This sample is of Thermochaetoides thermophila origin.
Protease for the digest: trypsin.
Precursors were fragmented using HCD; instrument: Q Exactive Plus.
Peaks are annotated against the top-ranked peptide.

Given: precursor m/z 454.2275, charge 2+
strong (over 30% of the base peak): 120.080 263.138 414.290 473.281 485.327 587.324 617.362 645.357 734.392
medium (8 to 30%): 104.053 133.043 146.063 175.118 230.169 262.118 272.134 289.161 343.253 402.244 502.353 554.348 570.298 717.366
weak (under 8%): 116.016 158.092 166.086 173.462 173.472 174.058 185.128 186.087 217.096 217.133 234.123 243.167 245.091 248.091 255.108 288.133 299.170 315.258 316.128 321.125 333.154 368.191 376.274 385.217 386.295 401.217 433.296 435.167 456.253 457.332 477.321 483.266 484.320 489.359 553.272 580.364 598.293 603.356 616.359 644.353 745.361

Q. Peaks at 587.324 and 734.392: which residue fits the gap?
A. Measured gap 147.068 versus residue mass 147.068: a match to phenylalanine (F).

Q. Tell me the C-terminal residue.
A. R = arginine.

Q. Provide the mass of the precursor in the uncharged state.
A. Mass (neutral) 906.440 Da, computed as (m/z − 1.00728) × 2.

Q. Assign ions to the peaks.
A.
175.12	y1
289.16	y2
402.24	y3
473.28	y4
587.32	y5
734.39	y6
174.06	b1
321.13	b2
435.17	b3
158.09	y1-NH3
272.13	y2-NH3
385.22	y3-NH3
456.25	y4-NH3
570.30	y5-NH3
717.37	y6-NH3
146.06	a1
185.13	int(AL)
186.09	int(NA)
234.12	int(FN-CO)
262.12	int(FN)
299.17	int(NAL)
333.15	int(FNA)
104.05	imm(M)
120.08	imm(F)

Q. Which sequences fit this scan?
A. [+42.0106]-MFNALNR [almost certain, 99%]